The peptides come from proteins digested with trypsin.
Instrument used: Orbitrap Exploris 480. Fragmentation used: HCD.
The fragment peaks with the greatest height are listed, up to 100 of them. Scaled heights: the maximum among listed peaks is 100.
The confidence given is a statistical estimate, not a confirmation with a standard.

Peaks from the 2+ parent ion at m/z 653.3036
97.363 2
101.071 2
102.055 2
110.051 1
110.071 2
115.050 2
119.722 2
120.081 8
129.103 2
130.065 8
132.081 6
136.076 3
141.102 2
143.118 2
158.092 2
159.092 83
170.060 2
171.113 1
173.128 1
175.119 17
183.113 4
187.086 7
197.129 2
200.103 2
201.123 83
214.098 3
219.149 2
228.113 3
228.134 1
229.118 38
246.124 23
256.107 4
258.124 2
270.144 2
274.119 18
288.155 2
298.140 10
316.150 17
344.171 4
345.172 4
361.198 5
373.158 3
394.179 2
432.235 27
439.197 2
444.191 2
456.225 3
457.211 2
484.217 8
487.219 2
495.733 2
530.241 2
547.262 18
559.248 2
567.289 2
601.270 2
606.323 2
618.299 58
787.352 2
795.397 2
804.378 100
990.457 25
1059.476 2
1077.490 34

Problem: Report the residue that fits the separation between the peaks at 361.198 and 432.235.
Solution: They sit 71.037 apart, and that matches alanine (A) (residue mass 71.037).

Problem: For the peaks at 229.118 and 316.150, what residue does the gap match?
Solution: The gap comes to 87.032. The residue that fits is serine (S), residue mass 87.032.

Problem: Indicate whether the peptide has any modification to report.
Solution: No, there is none to report.

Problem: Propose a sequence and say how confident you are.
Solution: DLSWWADAWR, probability 99%

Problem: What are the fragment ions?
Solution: 175.12 = y_1 | 361.20 = y_2 | 432.24 = y_3 | 547.26 = y_4 | 618.30 = y_5 | 804.38 = y_6 | 990.46 = y_7 | 495.73 = y_7^2 | 1077.49 = y_8 | 229.12 = b_2 | 316.15 = b_3 | 158.09 = y_1-NH3 | 344.17 = y_2-NH3 | 530.24 = y_4-NH3 | 601.27 = y_5-NH3 | 787.35 = y_6-NH3 | 394.18 = y_6-NH3^2 | 487.22 = y_7-NH3^2 | 1059.48 = y_8-H2O | 298.14 = b_3-H2O | 484.22 = b_4-H2O | 201.12 = a_2 | 288.16 = a_3 | 246.12 = int(SW-CO) | 256.11 = int(SW-H2O) | 258.12 = int(WA) | 274.12 = int(SW) | 444.19 = int(WADA) | 159.09 = immonium W

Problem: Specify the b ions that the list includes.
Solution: b2 and b3.